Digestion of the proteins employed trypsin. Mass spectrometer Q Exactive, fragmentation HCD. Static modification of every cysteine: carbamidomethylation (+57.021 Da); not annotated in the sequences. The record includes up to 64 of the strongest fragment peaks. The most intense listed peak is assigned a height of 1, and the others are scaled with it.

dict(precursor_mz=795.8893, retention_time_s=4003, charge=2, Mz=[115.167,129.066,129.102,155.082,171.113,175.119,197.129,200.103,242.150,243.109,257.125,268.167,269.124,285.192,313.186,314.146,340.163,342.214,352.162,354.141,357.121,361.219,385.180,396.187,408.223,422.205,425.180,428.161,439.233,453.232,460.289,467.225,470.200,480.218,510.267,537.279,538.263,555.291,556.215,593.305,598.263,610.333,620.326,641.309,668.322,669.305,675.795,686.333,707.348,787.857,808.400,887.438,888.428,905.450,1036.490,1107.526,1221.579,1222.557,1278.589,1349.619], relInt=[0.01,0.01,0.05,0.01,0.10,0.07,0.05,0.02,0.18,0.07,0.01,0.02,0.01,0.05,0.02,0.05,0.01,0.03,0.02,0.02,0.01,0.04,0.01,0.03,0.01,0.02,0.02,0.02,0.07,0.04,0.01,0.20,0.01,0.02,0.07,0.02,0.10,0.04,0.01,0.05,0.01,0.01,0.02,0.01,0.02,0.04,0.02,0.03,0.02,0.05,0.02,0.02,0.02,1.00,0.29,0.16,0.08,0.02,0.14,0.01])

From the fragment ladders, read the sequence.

Precursor at m/z 795.8893 and 2+, hence neutral mass 1589.764 Da.

y ladder from the C-terminus, baseline water + proton = 19.018:
y1 175.119: +156.101 = R
y3 361.219: +186.100 = a gap that may be S + V (this step gives no order)
y4 460.289: +99.070 = V
y5 620.326: +160.037 = C(+57.02)
y6 707.348: +87.022 = S
y7 808.400: +101.052 = T
y8 905.450: +97.050 = P
y9 1036.490: +131.040 = M
y10 1107.526: +71.036 = A
y11 1221.579: +114.053 = N
y12 1278.589: +57.010 = G
y13 1349.619: +71.030 = A
Spacing between the final y ion and MH+: 241.15 = a gap that may be L/I + Q (this step gives no order)

With a proton (1.007) as the starting point, the b ladder from the N-terminus reads:
b2 171.113: +170.106 = a gap that may be A + V, or G + L/I (this step gives no order)
b3 242.150: +71.037 = A
b4 313.186: +71.036 = A
b(n) 555.291: +242.105 = a gap that may be N + Q (this step gives no order)
b(n) 686.333: +131.042 = M

Result: [170.106]AAGNAMPTSCV[186.100]R, incomplete where a mass is shown.

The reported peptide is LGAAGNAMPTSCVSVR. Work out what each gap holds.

170.106 = LG (calculated 170.106)
186.100 = SV (calculated 186.100)
The peptide's calculated mass is 1589.765 Da.

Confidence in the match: firm
Assignments:
y1: 175.12
y3: 361.22
y4: 460.29
y5: 620.33
y6: 707.35
y7: 808.40
y8: 905.45
y8^2+: 453.23
y9: 1036.49
y10: 1107.53
y11: 1221.58
y12: 1278.59
y13: 1349.62
b2: 171.11
b3: 242.15
b4: 313.19
b7: 555.29
b8: 686.33
y8-H2O: 887.44
y8-NH3: 888.43
b6-NH3: 467.23
b7-H2O: 537.28
b7-NH3: 538.26
b8-H2O: 668.32
b8-NH3: 669.31
a4: 285.19
GA internal: 129.07
GAA internal: 200.10
AGN internal: 243.11
GAAG internal: 257.13
AAGN internal: 314.15